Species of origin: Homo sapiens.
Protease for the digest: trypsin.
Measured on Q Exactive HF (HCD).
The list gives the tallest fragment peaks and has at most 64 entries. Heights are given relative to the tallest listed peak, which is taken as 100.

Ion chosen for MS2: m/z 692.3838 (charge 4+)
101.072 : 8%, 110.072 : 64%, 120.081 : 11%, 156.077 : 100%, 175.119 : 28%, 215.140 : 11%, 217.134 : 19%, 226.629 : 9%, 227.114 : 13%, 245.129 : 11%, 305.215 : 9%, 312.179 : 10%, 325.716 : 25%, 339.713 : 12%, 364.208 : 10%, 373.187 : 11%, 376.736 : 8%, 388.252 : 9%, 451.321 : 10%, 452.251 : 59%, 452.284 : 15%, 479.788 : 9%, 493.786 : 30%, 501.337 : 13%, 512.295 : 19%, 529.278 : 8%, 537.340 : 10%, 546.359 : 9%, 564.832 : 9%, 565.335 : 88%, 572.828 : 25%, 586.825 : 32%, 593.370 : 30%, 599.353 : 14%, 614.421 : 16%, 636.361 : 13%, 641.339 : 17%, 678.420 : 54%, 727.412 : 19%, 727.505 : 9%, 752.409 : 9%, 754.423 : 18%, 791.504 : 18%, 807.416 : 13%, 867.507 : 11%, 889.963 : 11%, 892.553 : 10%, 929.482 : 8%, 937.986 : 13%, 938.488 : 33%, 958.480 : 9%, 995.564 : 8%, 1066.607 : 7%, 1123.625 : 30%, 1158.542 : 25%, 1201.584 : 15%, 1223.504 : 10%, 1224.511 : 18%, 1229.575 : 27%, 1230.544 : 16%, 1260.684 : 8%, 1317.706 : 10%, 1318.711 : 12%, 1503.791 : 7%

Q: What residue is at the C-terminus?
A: Arginine (R)

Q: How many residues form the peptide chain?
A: 22 residues.

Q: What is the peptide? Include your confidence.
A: [+304.2071]-M[+15.9949]LILTPFQGQGHGAQLLETVHR
How sure: firm

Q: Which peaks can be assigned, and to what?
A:
101.07  Q immonium
110.07  H immonium
120.08  F immonium
175.12  y_1
215.14  int(LT)
217.13  int(PF-CO)
245.13  int(PF)
305.22  cleaved tag
312.18  y_2
373.19  int(PFQ)
452.25  b_1
501.34  b_2-CH4SO
512.30  y_4
537.34  a_2
565.34  b_2
614.42  b_3-CH4SO
641.34  y_5
678.42  b_3
727.51  b_4-CH4SO
754.42  y_6
791.50  b_4
807.42  y_15-NH3 2+
867.51  y_7
892.55  b_5
929.48  y_17-NH3 2+
937.99  y_17 2+
995.56  y_8
1066.61  y_9
1123.63  y_10
1260.68  y_11
1317.71  y_12
1318.71  y_12 13C

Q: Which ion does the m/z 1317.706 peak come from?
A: Peak at m/z 1317.706, assigned y_12: the last 12 residues (GHGAQLLETVHR), charge 1+.

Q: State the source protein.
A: Histone acetyltransferase type B catalytic subunit (HAT1, O14929), residues 241 to 262.

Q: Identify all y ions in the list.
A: y1, y2, y4, y5, y6, y7, y8, y9, y10, y11, y12 and y17.